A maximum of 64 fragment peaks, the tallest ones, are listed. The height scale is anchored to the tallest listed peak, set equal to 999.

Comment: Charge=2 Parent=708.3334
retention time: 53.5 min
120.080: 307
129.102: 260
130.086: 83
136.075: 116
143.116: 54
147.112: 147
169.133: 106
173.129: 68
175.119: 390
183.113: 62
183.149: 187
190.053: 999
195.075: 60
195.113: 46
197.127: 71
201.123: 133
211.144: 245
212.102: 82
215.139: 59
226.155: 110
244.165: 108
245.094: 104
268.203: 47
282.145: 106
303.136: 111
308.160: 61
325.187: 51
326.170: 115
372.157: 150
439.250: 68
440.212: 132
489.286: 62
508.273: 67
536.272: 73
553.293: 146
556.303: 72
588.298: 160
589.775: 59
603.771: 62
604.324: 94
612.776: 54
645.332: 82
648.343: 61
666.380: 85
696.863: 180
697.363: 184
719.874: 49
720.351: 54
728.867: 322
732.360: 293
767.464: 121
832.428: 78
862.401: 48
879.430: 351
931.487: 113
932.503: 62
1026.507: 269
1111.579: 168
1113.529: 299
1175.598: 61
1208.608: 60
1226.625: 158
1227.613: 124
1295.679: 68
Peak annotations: y1 175.119, y5 645.332, y6 732.360, y7 879.430, y7++ 440.212, y8 1026.507, y9 1113.529, y10 1226.625, b1 190.053, b2 303.136, y7-NH3 862.401, y10-H2O 1208.608, b3-CH4SO 326.170, b3-H2O 372.157, internal LS-CO 173.129, internal LS-H2O 183.113, internal LS 201.123, Imm-F 120.080
Putative peptide: [Acetyl]-M[Oxidation]LSFFSNQIDR
Posterior probability: 99%
Runners-up: none in contention
PTMs: acetylation on the N-terminus and oxidation on M1
Formula: C62H94N16O20S
Calculated mass: 1414.6551 Da
Error: -2.0 ppm
Bond coverage: 7 of 10
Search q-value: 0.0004
Neutral mass: 1414.652 Da

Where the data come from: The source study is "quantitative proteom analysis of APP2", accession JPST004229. The specimen is from Arabidopsis thaliana. The enzyme used for digestion was trypsin. The peptide ions were fragmented by HCD; the mass spectrometer was Orbitrap Exploris 480.